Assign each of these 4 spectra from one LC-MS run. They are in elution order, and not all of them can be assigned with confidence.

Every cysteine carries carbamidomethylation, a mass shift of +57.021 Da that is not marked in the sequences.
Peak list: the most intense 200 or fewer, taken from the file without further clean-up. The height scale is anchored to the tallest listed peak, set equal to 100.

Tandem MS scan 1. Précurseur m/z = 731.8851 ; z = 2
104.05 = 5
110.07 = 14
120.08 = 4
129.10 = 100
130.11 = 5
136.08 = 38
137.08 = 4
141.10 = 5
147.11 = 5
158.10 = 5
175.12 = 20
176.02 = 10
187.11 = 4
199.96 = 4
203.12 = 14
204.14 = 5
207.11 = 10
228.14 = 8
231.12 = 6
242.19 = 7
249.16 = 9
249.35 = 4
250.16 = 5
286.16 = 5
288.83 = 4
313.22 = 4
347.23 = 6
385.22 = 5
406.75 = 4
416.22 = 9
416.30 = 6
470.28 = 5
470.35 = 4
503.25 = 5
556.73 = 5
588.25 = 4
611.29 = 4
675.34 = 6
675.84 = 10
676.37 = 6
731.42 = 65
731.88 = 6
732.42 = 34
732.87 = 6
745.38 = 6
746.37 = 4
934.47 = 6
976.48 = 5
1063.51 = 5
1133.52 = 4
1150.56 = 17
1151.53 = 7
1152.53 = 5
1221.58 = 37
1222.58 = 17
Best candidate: IKASEEEMEKLR (firm)
Molecular formula: C61H107N17O22S
Intensity explained: 26%
Observed mass: 1461.756 Da
Ions assigned: immonium M = 104.05, y1 = 175.12, b2 = 242.19, b3 = 313.22, internal KASE = 416.22, y3 = 416.30, y10 2+ = 611.29, y11 2+ = 675.34, y5 = 676.37, parent 2+ = 731.88, y7 = 934.47, y8 = 1063.51, y9-NH3 = 1133.52, y9 = 1150.56, y10 = 1221.58, y10 isotope = 1222.58

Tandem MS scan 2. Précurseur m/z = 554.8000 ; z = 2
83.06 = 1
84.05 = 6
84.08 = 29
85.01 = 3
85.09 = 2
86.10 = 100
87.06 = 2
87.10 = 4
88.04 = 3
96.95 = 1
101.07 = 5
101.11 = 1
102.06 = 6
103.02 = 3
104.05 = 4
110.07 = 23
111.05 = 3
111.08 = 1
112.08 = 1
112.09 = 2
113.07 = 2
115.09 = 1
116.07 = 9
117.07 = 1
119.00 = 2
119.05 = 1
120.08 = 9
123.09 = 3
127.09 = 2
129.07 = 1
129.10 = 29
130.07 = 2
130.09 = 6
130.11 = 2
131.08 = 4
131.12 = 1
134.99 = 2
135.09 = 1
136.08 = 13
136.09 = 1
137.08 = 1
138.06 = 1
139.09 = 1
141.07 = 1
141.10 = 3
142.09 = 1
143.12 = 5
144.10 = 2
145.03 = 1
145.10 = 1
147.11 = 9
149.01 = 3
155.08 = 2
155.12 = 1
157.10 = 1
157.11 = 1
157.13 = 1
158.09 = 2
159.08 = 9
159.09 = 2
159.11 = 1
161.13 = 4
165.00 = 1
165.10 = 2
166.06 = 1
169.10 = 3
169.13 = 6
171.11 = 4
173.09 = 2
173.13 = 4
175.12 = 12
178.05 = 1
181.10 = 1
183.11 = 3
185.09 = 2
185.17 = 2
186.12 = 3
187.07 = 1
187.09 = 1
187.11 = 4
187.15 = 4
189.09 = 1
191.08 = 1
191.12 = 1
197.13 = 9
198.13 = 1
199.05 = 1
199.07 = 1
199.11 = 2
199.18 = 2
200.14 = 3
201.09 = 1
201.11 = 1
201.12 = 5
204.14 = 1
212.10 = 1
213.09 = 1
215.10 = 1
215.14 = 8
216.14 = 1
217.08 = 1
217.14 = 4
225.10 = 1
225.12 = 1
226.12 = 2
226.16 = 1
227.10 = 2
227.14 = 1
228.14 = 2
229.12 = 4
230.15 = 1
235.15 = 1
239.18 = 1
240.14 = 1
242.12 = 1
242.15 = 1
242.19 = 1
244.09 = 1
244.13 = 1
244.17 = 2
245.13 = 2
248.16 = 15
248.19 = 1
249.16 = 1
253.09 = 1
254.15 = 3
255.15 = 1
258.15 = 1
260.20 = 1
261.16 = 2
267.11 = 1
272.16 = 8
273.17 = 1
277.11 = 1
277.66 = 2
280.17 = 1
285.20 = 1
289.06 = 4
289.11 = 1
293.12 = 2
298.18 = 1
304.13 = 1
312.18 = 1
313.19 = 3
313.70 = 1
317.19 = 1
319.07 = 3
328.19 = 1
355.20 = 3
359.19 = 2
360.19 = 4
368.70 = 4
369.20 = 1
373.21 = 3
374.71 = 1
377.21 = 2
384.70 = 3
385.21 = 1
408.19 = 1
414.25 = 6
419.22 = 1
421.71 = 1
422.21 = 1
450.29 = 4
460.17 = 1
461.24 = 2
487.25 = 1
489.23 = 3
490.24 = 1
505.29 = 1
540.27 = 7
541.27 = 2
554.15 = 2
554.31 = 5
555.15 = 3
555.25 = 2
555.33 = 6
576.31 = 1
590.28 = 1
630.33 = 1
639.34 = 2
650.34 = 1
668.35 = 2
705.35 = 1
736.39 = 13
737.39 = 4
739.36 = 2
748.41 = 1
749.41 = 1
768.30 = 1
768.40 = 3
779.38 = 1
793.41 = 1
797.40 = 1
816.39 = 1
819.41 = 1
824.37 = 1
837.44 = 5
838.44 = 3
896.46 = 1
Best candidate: TIGTESSKGTK (tentative)
Observed mass: 1107.585 Da
Ions assigned: immonium E-H2O = 84.05, immonium K-NH3 = 84.08, immonium K-NH3 isotope = 85.09, immonium L/I = 86.10, immonium L/I isotope = 87.10, immonium K = 101.11, immonium E = 102.06, y1-H2O = 129.10, y1-NH3 = 130.09, y1-H2O isotope = 130.11, y1 = 147.11, a2 = 187.15, b2-H2O = 197.13, b2 = 215.14, y2-H2O = 230.15, a3 = 244.17, y2 = 248.16, y2 isotope = 249.16, b3-H2O = 254.15, b3 = 272.16, b3 isotope = 273.17, b4-H2O = 355.20, y7 2+ = 368.70, y7 2+ isotope = 369.20, b4 = 373.21, y8 2+ = 419.22, y7 = 736.39, y7 isotope = 737.39, y8 = 837.44, y8 isotope = 838.44

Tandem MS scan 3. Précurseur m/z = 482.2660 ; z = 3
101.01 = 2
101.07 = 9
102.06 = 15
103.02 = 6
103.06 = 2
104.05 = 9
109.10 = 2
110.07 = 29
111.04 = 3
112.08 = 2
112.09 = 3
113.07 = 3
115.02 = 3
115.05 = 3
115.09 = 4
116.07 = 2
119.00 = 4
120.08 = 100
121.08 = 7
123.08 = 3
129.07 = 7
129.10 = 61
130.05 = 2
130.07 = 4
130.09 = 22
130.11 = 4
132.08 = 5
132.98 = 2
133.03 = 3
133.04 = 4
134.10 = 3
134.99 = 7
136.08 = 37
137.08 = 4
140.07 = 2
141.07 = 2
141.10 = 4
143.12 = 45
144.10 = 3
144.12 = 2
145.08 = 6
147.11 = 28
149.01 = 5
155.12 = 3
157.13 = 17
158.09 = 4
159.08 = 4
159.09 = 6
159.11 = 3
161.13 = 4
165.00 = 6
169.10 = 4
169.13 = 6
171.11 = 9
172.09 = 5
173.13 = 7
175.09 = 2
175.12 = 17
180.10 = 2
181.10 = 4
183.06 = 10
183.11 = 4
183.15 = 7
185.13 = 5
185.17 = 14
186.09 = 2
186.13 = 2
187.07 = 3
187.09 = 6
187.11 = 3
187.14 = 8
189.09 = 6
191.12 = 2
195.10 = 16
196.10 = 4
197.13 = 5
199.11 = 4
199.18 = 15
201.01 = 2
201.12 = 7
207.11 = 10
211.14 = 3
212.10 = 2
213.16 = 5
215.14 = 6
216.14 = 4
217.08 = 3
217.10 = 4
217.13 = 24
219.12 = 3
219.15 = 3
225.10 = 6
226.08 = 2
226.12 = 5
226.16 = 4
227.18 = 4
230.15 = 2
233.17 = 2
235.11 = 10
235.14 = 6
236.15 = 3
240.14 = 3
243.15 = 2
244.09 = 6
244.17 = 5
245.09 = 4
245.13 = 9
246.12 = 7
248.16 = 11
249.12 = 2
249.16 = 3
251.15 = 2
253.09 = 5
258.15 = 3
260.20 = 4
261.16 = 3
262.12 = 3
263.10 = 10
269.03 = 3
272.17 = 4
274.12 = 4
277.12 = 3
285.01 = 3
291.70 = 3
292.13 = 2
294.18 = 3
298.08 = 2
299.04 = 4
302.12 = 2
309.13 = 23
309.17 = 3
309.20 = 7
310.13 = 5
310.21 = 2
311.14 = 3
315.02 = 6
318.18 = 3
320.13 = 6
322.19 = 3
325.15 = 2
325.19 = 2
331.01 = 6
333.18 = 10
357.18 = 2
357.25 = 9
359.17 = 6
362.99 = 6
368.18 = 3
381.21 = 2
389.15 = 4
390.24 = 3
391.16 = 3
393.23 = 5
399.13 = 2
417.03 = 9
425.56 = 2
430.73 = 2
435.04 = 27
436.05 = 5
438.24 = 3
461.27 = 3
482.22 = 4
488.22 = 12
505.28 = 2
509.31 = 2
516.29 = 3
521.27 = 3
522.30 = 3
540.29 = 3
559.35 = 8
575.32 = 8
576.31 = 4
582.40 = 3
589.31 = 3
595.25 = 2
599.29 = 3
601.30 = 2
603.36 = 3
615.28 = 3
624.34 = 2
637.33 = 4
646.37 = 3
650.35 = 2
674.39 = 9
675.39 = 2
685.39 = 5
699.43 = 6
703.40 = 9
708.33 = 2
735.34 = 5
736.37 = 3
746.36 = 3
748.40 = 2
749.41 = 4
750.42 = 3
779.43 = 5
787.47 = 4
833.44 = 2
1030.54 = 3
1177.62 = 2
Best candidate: GIPFNEIVNKGEK (good)
Molecular formula: C65H105N17O20
Intensity explained: 29%
Observed mass: 1443.776 Da
Ions assigned: immonium E = 102.06, immonium F = 120.08, immonium F isotope = 121.08, y1-H2O = 129.10, y2-NH3 2+ = 130.07, y1-NH3 = 130.09, a2 = 143.12, a2 isotope = 144.12, y1 = 147.11, b2 = 171.11, y2-H2O = 258.15, y3 = 333.18, internal NEI = 357.18, internal PFN = 359.17, internal FNE = 391.16, y11 3+ = 425.56, y4 = 461.27, internal PFNE = 488.22, y5 = 575.32, y10 2+ = 589.31, internal PFNEI = 601.30, y6 = 674.39, y6 isotope = 675.39, y12-H2O 2+ = 685.39, y7 = 787.47, y10 = 1177.62

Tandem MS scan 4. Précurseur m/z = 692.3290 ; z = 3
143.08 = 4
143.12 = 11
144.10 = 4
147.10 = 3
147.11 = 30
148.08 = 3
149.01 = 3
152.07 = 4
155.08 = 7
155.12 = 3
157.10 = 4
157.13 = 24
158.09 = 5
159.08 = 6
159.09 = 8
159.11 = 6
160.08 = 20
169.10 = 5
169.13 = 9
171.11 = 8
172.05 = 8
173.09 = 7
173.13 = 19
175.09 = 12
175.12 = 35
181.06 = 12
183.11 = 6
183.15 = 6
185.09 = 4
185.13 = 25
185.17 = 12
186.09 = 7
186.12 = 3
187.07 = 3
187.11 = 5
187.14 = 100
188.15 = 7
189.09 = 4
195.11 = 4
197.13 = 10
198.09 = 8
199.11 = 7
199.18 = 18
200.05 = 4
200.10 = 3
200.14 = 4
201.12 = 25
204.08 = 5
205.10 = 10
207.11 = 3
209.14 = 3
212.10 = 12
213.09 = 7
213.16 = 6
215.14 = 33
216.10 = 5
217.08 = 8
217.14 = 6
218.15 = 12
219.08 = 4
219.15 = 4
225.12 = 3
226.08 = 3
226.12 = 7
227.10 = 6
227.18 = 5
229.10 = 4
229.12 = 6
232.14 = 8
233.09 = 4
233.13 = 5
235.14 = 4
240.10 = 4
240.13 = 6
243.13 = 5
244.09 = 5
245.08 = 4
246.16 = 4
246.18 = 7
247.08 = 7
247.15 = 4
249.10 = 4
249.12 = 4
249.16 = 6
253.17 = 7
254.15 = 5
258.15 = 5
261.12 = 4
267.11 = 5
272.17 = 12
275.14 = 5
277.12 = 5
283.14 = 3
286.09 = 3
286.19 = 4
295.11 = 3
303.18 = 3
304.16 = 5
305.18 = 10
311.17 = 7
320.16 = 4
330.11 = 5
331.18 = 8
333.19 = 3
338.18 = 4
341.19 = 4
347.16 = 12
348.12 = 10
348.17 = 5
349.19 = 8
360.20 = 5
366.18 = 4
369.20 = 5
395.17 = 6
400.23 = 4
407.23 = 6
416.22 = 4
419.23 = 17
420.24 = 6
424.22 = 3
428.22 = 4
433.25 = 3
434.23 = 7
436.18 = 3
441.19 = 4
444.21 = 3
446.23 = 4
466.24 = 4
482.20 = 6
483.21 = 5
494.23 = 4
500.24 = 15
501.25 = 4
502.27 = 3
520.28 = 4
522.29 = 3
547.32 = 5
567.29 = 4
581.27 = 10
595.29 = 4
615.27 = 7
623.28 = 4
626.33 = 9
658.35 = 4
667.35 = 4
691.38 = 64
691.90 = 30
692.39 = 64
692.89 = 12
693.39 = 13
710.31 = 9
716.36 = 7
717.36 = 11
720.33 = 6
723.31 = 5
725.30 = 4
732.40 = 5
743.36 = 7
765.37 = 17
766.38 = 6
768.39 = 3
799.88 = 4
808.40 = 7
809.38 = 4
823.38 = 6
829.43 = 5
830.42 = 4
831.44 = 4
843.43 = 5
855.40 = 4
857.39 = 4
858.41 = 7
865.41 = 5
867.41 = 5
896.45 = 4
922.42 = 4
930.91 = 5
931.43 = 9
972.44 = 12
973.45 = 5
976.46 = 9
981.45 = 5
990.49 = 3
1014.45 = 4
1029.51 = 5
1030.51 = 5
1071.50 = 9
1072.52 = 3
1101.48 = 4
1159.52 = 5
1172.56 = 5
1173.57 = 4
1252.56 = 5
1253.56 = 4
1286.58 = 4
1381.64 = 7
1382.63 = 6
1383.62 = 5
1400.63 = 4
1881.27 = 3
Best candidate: unidentified
Observed mass: 2073.965 Da

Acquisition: The study covers Candidatus Kuenenia stuttgartensis and Candidatus Brocadia sapporoensis. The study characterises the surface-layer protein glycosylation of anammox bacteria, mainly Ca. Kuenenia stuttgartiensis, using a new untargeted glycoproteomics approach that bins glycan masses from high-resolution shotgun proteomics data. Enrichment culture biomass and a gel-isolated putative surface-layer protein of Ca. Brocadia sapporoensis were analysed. Sample conditions: material: enrichment culture biomass. Proteolysis was carried out with trypsin. Spectra from Q Exactive, fragmentation method HCD.